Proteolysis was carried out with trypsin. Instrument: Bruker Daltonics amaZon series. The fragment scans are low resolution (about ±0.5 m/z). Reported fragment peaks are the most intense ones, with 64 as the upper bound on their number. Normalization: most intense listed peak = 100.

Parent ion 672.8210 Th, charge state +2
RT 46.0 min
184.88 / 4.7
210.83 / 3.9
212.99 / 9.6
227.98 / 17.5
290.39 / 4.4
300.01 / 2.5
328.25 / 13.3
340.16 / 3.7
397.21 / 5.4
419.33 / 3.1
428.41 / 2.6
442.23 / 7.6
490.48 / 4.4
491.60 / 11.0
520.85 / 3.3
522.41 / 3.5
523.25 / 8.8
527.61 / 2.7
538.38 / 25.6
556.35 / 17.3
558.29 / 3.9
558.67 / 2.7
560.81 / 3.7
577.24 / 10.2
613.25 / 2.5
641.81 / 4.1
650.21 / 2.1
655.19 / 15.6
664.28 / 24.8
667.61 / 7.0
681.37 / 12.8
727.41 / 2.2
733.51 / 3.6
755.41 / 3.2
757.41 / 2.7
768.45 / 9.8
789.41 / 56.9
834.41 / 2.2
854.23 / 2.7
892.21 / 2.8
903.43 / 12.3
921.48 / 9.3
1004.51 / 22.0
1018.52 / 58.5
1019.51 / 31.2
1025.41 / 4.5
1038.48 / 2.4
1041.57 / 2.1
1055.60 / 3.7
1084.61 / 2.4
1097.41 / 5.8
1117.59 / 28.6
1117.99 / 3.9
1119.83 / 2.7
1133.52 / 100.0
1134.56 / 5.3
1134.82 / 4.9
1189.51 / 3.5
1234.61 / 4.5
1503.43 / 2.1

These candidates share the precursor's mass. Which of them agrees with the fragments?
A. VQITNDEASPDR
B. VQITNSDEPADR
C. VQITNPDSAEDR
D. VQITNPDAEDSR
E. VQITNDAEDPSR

Answer: C
The matched b and y ions number 9 for A, 9 for B, 13 for C, 9 for D and 7 for E.

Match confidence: secure, 99%
Labelled peaks: b2+ = 227.98, y3+ = 419.33, b4+ = 442.23, b5-H2O+ = 538.38, b5+ = 556.35, y5+ = 577.24, b7+ = 768.45, y7+ = 789.41, y8+ = 903.43, y9+ = 1004.51, b10-NH3+ = 1038.48, b10+ = 1055.60, y10+ = 1117.59